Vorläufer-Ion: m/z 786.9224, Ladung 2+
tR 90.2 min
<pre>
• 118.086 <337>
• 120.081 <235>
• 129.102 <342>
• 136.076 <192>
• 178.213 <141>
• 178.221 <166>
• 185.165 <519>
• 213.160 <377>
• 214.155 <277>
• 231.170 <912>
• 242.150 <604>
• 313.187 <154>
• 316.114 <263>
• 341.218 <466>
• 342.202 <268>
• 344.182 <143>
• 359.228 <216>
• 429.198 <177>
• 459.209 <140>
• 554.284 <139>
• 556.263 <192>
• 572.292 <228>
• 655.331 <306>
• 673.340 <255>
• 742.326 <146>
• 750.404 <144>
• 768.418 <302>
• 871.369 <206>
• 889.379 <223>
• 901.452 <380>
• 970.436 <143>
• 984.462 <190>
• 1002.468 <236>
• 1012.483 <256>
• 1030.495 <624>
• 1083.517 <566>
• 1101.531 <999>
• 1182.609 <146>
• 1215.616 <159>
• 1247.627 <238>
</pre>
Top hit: VLETETLDEAIQIV
Posterior probability: 99%
Alternatives: -
Monoisotopic mass: 1571.8294 Da
Intensity explained: 74%
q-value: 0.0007
Stretches of unproven order: V1-L2, T4-E5, L7-D8
Labelled peaks:
118.09	y1+ +V
231.17	y2+ +I
359.23	y3+ +Q
213.16	b2+ +VL
342.20	b3+ +E
572.29	b5+ +TE
673.34	b6+ +T
901.45	b8+ +LD
1030.50	b9+ +E
1101.53	b10+ +A
341.22	y3-H2O+
554.28	b5-H2O+
655.33	b6-H2O+
768.42	b7-H2O+
1012.48	b9-H2O+
1083.52	b10-H2O+
185.17	a2+
214.16	int IQ-CO
242.15	int IQ
313.19	int AIQ
316.11	int DEA
344.18	int LET
429.20	int LDEA
459.21	int ETLD

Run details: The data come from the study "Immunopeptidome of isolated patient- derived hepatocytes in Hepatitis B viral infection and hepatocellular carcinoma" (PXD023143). Species of origin: Homo sapiens. Sample conditions: extract: HLA-I bound peptides (immunoprecipitation). The peptides went into the measurement without being digested by a protease. Fragment spectra were generated by HCD and measured on Orbitrap Fusion Lumos.